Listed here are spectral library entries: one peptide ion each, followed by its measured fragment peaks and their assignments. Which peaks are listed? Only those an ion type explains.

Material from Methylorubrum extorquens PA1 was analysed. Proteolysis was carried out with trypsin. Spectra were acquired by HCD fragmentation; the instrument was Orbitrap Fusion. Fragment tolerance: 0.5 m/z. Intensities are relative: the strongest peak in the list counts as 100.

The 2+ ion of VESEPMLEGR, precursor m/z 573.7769
175.1 9 y1
201.1 79 a2
229.1 69 b2
232.2 6 y2
298.2 8 b3-H2O
316.2 16 b3
351.8 36 y6^2
361.1 7 y3
427.3 9 b4-H2O
450.7 8 y8-H2O^2
474.3 10 y4
475.3 3 y4+i
702.4 100 y6
703.4 26 y6+i
831.5 5 y7
918.5 65 y8
919.5 19 y8+i
1047.5 14 y9
Estimated confidence: 0.99

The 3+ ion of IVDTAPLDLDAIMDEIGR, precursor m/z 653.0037
175.2 10 y1
185.2 25 a2
213.3 5 b2
232.0 13 y2
345.0 16 y3
469.8 6 b9^2
474.3 11 y4
500.3 14 b5
589.3 48 y5
590.3 14 y5+i
720.4 100 y6
721.3 8 y6+i
833.5 25 y7
834.6 9 y7+i
904.5 13 y8
905.5 5 y8+i
1019.5 14 y9
Estimated confidence: 0.99

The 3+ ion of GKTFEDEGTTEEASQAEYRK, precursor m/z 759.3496
129.2 54 y1-H2O
136.1 14 imm(Y)
186.2 87 b2
287.2 15 b3
466.5 20 y3
666.4 41 y5
667.5 18 y5+i
735.6 36 y13^2
790.5 15 b7-NH3
794.6 27 y6
800.4 17 y14^2
881.6 29 y7
921.9 43 y16^2
952.7 23 y8
965.5 15 b9
995.7 66 y17^2
1046.1 100 y18^2
1081.6 36 y9
1082.7 19 y9+i
Estimated confidence: 0.99

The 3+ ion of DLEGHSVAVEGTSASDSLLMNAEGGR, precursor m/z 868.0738
175.2 12 y1
201.3 12 a2
229.1 11 b2
289.2 41 y3
418.2 26 y4
454.8 10 b9^2
489.3 23 y5
519.2 15 b10^2
552.3 11 b5
598.5 10 b12^2
603.3 69 y6
604.3 23 y6+i
668.5 18 b14-H2O^2
734.4 100 y7
735.4 36 y7+i
738.4 21 b7
809.4 25 b8
810.6 15 b8+i
822.1 13 b17^2
847.5 77 y8
848.5 42 y8+i
908.5 51 b9
909.5 23 b9+i
960.7 14 y9
1037.5 20 b10
1038.6 15 b10+i
1047.6 11 y10
1048.6 12 b21-H2O^2
1162.6 12 y11
1249.7 15 y12
Estimated confidence: 0.99